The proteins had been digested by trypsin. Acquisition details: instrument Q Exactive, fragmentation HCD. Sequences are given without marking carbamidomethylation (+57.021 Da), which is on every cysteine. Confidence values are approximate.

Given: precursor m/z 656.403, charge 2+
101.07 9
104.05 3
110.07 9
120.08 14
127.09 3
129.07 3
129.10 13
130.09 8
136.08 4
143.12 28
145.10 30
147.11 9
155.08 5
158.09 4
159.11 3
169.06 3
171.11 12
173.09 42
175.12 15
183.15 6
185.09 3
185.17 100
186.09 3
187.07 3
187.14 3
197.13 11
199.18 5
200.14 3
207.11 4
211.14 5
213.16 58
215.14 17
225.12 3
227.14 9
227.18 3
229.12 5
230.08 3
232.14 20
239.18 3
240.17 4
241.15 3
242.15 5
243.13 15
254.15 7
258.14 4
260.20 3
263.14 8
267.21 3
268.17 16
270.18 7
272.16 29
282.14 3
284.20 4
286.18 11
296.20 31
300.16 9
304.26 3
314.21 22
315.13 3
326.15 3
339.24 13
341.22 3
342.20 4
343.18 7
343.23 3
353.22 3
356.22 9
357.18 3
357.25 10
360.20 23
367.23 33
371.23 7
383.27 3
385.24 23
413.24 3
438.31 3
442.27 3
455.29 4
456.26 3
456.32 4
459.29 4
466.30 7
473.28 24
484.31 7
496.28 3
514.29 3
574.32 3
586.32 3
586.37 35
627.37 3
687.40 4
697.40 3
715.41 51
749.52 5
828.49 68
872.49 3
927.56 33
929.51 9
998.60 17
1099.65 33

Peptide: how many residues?
Peptide length = 12 residues.

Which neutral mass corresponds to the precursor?
1310.791 Da, where the mass equals 2 times (m/z − 1.00728).

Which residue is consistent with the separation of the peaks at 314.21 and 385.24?
Peak-to-peak difference 71.03; matches alanine (A), residue mass 71.04.

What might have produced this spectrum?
{"VLTAVIELLQGR": 0.99}

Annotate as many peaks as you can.
175.12 = y1, 232.14 = y2, 360.20 = y3, 473.28 = y4, 586.37 = y5, 715.41 = y6, 828.49 = y7, 927.56 = y8, 998.60 = y9, 1099.65 = y10, 213.16 = b2, 314.21 = b3, 385.24 = b4, 484.31 = b5, 158.09 = y1-NH3, 343.18 = y3-NH3, 456.26 = y4-NH3, 697.40 = y6-H2O, 296.20 = b3-H2O, 367.23 = b4-H2O, 466.30 = b5-H2O, 185.17 = a2, 357.25 = a4, 456.32 = a5, 143.12 = internal AV-CO, 145.10 = internal TA-CO, 155.08 = internal TA-H2O, 171.11 = internal AV, 173.09 = internal TA, 186.09 = internal QG, 187.14 = internal LT-CO, 197.13 = internal LT-H2O, 199.18 = internal LL-CO, 215.14 = internal LT, 225.12 = internal IE-H2O, 227.18 = internal LL, 242.15 = internal LQ, 243.13 = internal IE, 254.15 = internal TAV-H2O, 268.17 = internal LTA-H2O, 272.16 = internal TAV, 284.20 = internal AVI, 286.18 = internal LTA, 342.20 = internal VIE, 356.22 = internal IEL, 413.24 = internal AVIE, 455.29 = internal VIEL, 101.07 = imm Q

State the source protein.
Calmodulin (A0A1I8HMP7), residues 280 to 291; number of other genes with the same peptide: 3.

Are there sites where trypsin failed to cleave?
No missed sites.